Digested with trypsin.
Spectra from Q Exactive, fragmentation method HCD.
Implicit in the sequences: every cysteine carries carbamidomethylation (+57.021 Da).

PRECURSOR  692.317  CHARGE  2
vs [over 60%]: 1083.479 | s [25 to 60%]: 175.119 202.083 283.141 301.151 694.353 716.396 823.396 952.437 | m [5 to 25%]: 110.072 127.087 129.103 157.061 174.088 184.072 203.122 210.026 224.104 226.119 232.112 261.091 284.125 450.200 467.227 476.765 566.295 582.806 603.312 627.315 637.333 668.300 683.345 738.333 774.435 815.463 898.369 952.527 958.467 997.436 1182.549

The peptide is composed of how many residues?
Length: 12 residues.

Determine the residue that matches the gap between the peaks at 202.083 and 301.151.
For a gap of 99.068, the match is valine (V), with residue mass 99.068.

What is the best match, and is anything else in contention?
NSVMEEGAVYER [confident]

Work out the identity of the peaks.
175.119 is y1, 467.227 is y3, 566.295 is y4, 637.333 is y5, 694.353 is y6, 823.396 is y7, 952.437 is y8, 1083.479 is y9, 1182.549 is y10, 202.083 is b2, 301.151 is b3, 450.200 is y3-NH3, 184.072 is b2-H2O, 283.141 is b3-H2O, 284.125 is b3-NH3, 174.088 is a2, 261.091 is int(ME)

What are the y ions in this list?
y1, y3, y4, y5, y6, y7, y8, y9 and y10.

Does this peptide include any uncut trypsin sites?
None.